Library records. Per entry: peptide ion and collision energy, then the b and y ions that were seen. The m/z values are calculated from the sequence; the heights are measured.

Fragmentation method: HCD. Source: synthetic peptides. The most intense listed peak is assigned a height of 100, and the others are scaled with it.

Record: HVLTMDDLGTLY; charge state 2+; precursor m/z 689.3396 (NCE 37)
182.081	21	y1
237.135	42	b2
295.165	21	y2
349.171	1	b6^2+
350.219	17	b3
406.684	2	b7^2+
451.266	14	b4
463.226	2	b8^2+
491.737	2	b9^2+
582.307	11	b5
697.334	18	b6
812.361	100	b7
925.445	16	b8
982.466	18	b9
1083.514	7	b10

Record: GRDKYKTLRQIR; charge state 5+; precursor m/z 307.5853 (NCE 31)
175.119	44	y1
214.130	16	b2
286.685	43	y4^2+
288.203	16	y2
310.661	16	b5^2+
329.157	33	b3
343.227	100	y5^2+
374.709	11	b6^2+
393.751	82	y6^2+
416.262	27	y3
457.252	42	b4
457.798	25	y7^2+
539.330	7	y8^2+
620.315	7	b5

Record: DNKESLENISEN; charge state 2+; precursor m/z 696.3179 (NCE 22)
133.061	72	y1
230.077	7	b2
262.103	31	y2
349.135	100	y3
358.172	9	b3
462.219	19	y4
465.712	8	b8^2+
487.215	16	b4
522.254	20	b9^2+
565.770	12	b10^2+
574.247	19	b5
576.262	33	y5
581.783	2	y10^2+
630.291	17	b11^2+
638.804	2	y11^2+
687.331	50	b6
705.305	24	y6
816.373	40	b7
818.389	10	y7
905.421	8	y8
930.416	27	b8
1034.464	5	y9
1043.500	69	b9
1130.532	22	b10
1162.559	5	y10
1259.575	22	b11

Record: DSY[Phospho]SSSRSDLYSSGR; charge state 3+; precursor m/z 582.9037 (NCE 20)
175.119	2	y1
203.066	21	b2
285.138	14	y5^2+
319.172	7	y3
341.680	3	y6^2+
406.204	52	y4
432.150	7	b7^2+
446.096	7	b3
475.666	3	b8^2+
520.760	4	y9^2+
533.180	36	b9^2+
564.276	15	y10^2+
569.268	64	y5
589.722	39	b10^2+
607.792	23	y11^2+
651.308	78	y12^2+
671.253	20	b11^2+
682.352	15	y6
714.769	4	b12^2+
772.823	100	y13^2+
816.339	4	y14^2+
1065.352	18	b9
1178.436	14	b10

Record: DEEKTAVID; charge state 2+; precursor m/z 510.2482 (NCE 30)
134.045	37	y1
245.077	12	b2
247.129	45	y2
374.119	5	b3
387.187	2	b7^2+
502.214	6	b4
603.262	4	b5
646.377	4	y6
674.299	31	b6
773.368	100	b7
775.420	10	y7
886.452	8	b8